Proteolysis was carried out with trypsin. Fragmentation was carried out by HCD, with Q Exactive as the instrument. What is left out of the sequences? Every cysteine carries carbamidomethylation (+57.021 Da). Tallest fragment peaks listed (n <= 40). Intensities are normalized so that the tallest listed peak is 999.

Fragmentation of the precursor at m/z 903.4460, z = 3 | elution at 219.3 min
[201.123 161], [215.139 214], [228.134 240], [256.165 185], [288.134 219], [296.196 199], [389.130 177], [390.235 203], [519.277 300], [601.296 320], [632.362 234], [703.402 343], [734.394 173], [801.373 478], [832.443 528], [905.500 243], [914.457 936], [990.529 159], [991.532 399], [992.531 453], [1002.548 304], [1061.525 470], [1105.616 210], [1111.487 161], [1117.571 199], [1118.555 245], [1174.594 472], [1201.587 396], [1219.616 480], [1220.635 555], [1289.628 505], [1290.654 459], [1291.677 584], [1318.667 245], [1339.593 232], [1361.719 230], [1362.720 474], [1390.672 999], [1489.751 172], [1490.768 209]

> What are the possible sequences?
KQTGGDDVLFGTVTN[Deamidated]GDVAEAIEAATK
Est. probability: 99%
Alternatives: -

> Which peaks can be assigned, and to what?
int(TV) = 201.123, int(TN[Deamidated]GD) = 389.130, y4 = 390.235, y5 = 519.277, b12-H2O^2 = 601.296, y6 = 632.362, y7 = 703.402, b8 = 801.373, y8 = 832.443, b9 = 914.457, y10 = 1002.548, b10 = 1061.525, y11 = 1117.571, b11 = 1118.555, y12 = 1174.594, b12-H2O = 1201.587, y13 = 1289.628, b13 = 1318.667, y14 = 1390.672, y15 = 1489.751